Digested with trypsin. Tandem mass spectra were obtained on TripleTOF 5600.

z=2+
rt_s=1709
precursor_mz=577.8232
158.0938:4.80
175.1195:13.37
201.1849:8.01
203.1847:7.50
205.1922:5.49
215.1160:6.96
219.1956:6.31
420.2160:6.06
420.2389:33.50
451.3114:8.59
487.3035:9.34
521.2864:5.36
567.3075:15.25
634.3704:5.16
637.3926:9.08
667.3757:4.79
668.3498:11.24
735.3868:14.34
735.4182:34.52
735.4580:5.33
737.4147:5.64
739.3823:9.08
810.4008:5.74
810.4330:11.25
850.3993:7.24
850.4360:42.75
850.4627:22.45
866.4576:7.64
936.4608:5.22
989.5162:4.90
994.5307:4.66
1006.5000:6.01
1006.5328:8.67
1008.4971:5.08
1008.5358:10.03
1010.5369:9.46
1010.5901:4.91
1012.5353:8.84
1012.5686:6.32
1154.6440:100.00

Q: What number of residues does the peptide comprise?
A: Peptide length = 8 residues.

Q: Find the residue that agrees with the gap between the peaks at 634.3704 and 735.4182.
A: The two peaks differ by 101.0478; this matches threonine (T), residue mass 101.0477.

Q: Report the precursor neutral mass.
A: M = (m/z − 1.00728) × 2 = 1153.632 Da.

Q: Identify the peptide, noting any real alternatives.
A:
1) [+304.2054]-DTFAALGR (99%)

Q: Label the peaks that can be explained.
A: 158.09: y1-NH3, 175.12: y1, 215.12: y2-NH3, 420.24: b1, 487.30: y5, 521.29: b2, 634.37: y6, 668.35: b3, 735.42: y7, 739.38: b4, 810.43: b5, 1154.64: precursor

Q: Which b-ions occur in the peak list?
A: b1, b2, b3, b4 and b5.